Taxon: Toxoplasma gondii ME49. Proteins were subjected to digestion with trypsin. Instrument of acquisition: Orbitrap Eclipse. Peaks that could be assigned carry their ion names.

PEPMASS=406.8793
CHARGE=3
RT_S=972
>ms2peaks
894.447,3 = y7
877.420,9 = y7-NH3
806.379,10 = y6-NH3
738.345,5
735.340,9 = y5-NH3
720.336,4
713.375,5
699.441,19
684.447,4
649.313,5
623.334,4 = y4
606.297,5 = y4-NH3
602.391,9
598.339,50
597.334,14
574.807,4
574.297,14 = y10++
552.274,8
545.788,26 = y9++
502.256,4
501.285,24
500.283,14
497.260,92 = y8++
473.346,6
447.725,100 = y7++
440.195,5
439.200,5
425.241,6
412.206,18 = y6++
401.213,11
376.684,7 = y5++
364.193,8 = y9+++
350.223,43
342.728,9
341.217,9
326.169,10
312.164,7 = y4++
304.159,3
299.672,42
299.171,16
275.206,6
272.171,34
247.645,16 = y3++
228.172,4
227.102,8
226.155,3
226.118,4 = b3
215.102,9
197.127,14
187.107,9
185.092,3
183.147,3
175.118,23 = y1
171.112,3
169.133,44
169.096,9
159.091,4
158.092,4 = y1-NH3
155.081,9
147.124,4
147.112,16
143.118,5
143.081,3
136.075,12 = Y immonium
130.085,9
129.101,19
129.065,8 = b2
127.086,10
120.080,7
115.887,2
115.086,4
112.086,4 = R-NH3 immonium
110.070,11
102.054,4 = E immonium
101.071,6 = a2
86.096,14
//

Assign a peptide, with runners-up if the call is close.
AGPVAAEEYRR (prob. 99%)